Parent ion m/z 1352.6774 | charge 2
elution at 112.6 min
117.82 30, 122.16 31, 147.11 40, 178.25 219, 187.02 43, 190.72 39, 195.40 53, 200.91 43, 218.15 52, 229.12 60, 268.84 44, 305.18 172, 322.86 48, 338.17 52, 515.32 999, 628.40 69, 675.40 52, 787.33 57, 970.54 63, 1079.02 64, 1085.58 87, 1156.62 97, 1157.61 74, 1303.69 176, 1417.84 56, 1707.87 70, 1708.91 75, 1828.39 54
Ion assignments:
m/z 147.11: y(1) +K
m/z 218.15: y(2) +A
m/z 305.18: y(3) +S
m/z 515.32: y(5) +PI
m/z 628.40: y(6) +I
m/z 970.54: y(9) +NDL
m/z 1085.58: y(10) +D
m/z 1156.62: y(11) +A
m/z 1303.69: y(12) +F
m/z 1707.87: y(15) +YQL
m/z 229.12: b(2) +VE
Peptide call: VEETYDFLYQLFADNDLIPISAK, 99%
Matched intensity: 65%
Bonds covered: 11 of 22
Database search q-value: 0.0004
Neutral mass: 2703.340 Da
Stretches of unproven order: V1-E2, E3-L8, Y9-L11, N15-L17, P19-I20

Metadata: Recorded for this sample: organism: Saccharomyces cerevisiae. enzyme=trypsin. These are HCD spectra.